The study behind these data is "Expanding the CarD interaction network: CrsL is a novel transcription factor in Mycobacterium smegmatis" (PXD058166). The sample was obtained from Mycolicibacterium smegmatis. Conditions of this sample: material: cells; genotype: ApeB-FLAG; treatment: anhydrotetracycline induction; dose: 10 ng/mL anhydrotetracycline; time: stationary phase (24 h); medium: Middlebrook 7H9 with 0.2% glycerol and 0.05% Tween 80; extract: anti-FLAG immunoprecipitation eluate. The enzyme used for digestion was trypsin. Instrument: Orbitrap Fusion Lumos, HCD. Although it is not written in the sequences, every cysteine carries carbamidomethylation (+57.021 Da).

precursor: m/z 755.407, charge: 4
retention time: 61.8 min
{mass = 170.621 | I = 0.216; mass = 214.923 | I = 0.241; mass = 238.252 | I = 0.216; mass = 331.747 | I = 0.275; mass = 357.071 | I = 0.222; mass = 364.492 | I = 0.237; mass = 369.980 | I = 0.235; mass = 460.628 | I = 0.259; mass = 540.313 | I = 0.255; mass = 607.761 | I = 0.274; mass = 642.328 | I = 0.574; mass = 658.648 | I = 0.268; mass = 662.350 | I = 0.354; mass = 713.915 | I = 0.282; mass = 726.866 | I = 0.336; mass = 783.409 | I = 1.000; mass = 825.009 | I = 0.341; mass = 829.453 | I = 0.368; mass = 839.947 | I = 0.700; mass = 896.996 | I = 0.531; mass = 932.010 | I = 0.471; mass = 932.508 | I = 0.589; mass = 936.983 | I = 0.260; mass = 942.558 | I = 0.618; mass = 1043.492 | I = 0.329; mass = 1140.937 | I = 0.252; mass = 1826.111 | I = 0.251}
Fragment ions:
942.558 y8
540.313 y9(2+)
662.350 y11(2+)
726.866 y12(2+)
783.409 y13(2+)
839.947 y14(2+)
932.010 y16(2+)
1043.492 b11
932.508 y16(2+)+i
Sequence: GTGGEIQLTDAIALLIEEDHPVHVVVHR (90%)
Calculated monoisotopic mass: 3017.5934 Da; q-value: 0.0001; Protein: UTP--glucose-1-phosphate uridylyltransferase (galU, I7G7R7); Location: 237-264; Protein's organism: Mycolicibacterium smegmatis; Measured neutral mass: 3017.599 Da